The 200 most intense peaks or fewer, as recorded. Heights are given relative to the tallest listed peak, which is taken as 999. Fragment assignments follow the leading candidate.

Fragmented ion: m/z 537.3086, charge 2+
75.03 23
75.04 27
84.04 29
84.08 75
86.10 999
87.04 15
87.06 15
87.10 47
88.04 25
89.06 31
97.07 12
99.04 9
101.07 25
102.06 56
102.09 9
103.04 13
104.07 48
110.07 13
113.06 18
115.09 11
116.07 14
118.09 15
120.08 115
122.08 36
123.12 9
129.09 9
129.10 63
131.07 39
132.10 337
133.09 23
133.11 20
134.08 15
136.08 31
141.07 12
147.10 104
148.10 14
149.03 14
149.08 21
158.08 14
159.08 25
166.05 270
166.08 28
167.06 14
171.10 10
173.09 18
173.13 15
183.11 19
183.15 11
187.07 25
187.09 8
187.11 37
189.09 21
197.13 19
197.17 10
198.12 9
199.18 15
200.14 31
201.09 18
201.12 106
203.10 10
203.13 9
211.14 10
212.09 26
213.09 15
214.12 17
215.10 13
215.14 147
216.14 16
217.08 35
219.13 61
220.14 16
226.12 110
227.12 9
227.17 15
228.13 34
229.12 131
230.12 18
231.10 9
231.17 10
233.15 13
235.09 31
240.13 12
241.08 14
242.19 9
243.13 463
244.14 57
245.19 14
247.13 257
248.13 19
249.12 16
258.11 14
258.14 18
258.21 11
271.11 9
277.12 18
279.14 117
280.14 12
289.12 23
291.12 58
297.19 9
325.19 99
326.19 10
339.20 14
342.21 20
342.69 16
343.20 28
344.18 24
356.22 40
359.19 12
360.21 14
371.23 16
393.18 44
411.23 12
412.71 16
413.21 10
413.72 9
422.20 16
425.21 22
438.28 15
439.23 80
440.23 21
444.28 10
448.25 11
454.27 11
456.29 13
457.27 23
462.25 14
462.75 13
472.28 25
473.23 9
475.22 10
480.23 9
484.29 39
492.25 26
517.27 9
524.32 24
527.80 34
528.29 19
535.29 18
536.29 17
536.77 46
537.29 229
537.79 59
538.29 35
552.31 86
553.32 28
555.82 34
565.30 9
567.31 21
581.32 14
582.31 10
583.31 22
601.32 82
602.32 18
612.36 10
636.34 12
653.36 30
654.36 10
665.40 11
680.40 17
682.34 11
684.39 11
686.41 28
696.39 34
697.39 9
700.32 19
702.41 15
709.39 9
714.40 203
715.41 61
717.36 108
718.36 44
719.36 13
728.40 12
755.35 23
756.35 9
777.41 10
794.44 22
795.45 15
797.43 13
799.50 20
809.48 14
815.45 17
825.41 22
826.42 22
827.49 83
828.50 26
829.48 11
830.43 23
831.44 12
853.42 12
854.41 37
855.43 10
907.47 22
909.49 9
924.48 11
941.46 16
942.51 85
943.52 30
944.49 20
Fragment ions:
132.10: y1+
247.13: y2+
360.21: y3+
258.14: b2+
359.19: b3+
601.32: b5+
714.40: b6+
827.49: b7+
942.51: b8+
229.12: y2-H2O+
240.13: b2-H2O+
454.27: b4-H2O+
583.31: b5-H2O+
696.39: b6-H2O+
809.48: b7-H2O+
686.41: a6+
344.18: int(ETI)
356.22: int(IEI)
457.27: int(TIEI)
473.23: int(ETIE)
84.04: immonium E-H2O
84.08: immonium K-NH3
86.10: immonium L/I
88.04: immonium D
102.06: immonium E
87.10: immonium L/I isotope
133.11: y1+ isotope
248.13: y2+ isotope
602.32: b5+ isotope
697.39: b6-H2O+ isotope
715.41: b6+ isotope
828.50: b7+ isotope
943.52: b8+ isotope
Putative peptide: KETIEIIDL
P(correct): 99%
Next best: nothing close
Mods: none
Formula: C48H84N10O17
Monoisotopic mass: 1072.6016 Da
Error: +1.0 ppm
Bond coverage: 6 of 8
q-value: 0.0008
Source protein: Kinesin-like protein KIF21A (KIF21A, Q7Z4S6)
Residues: 532-540
Order not shown by the fragments: K1-E2, I4-E5

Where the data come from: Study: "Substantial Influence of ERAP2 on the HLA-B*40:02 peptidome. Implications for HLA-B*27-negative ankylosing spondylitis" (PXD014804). The sample comes from Homo sapiens. Conditions of this sample: strain: HMy2.C1R transfected with HLA-B*40:02; material: B lymphoblastoid cells; extract: HLA class I-bound peptides (W6/32 immunoaffinity, acid elution). No protease step here; the peptides were measured undigested. Recorded with HCD fragmentation (instrument: Q Exactive).